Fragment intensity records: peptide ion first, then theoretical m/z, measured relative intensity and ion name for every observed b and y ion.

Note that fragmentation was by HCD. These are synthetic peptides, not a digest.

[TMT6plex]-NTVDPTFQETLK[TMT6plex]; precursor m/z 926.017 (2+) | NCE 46
344.213	100	b1
376.276	50	y1
445.261	79	b2
489.360	18	y2
544.329	23	b3
590.407	14	y3
659.356	80	b4
719.450	6	y4
756.409	2	b5
847.509	3	y5
857.457	4	b6
994.577	2	y6
1004.525	1	b7
1192.677	1	y8

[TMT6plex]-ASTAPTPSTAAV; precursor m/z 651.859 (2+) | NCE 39
118.086	3	y1
189.123	7	y2
301.207	5	b1
388.239	5	b2
489.287	17	b3
545.293	3	y6
560.324	85	b4
657.377	9	b5
758.425	100	b6
942.509	3	b8
1043.557	1	b9

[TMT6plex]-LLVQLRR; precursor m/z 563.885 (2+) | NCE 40
175.119	100	y1
331.220	2	y2
343.254	32	b1
456.338	30	b2
476.829	8	b6²⁺
671.431	2	y5
683.465	28	b4
784.515	5	y6
796.549	15	b5
952.651	21	b6

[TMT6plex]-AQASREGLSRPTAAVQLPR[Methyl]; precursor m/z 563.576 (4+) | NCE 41
143.597	5	y2²⁺
189.135	85	y1
264.169	2	y4²⁺
286.187	69	y2
301.207	48	b1
313.703	2	y5²⁺
372.222	42	b5²⁺
399.271	45	y3
429.244	3	b10³⁺
429.266	100	b2
436.743	13	b6²⁺
461.595	9	b11³⁺
465.254	22	b7²⁺
483.790	9	y9²⁺
495.277	8	b12³⁺
500.303	57	b3
518.956	11	b13³⁺
521.796	38	b8²⁺
527.330	86	y4
542.636	52	b14³⁺
555.657	4	y15³⁺
561.841	5	y10²⁺
565.312	43	b9²⁺
575.658	47	b15³⁺
587.335	25	b4
605.357	23	y11²⁺
608.346	10	y17³⁺
618.345	95	b16³⁺
626.398	43	y5
643.362	9	b10²⁺
651.033	6	y18³⁺
656.039	15	b17³⁺
661.899	10	y12²⁺
688.390	14	b18³⁺
690.410	55	y13²⁺
697.436	44	y6
742.413	3	b12²⁺
754.931	46	y14²⁺
768.473	29	y7
777.931	5	b13²⁺
813.450	12	b14²⁺
862.984	14	b15²⁺
869.520	16	y8
927.013	13	b16²⁺
966.573	41	y9

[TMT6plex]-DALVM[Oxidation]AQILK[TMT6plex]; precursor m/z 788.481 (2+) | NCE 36
345.197	44	b1
376.276	69	y1
416.234	56	b2
489.360	50	y2
529.318	100	b3
602.444	31	y3
628.387	75	b4
730.502	25	y4
775.422	12	b5
801.540	31	y5
846.459	6	b6
948.575	6	y6
974.518	12	b7
1087.602	6	b8

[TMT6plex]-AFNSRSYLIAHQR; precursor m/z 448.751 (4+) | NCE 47
175.119	100	y1
220.622	26	y3²⁺
301.207	79	b1
303.178	68	y2
403.230	87	b5²⁺
440.236	49	y3
446.746	42	b6²⁺
511.274	58	y4
528.277	32	b7²⁺
562.319	34	b3
584.819	9	b8²⁺
624.358	9	y5
649.351	16	b4
737.442	4	y6

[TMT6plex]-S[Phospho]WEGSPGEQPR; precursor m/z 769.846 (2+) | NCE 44
175.119	84	y1
272.172	100	y2
342.177	3	y6²⁺
397.169	25	b1
400.230	59	y3
529.273	5	y4
683.347	44	y6
712.290	2	b3
770.379	9	y7
827.401	44	y8
956.443	13	y9
1142.522	9	y10

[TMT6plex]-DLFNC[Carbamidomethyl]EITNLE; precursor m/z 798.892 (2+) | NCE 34
148.060	9	y1
261.145	24	y2
345.197	15	b1
458.281	26	b2
605.350	35	b3
719.393	47	b4
879.423	27	b5
1008.466	100	b6
1121.550	25	b7
1222.598	7	b8
1336.641	4	b9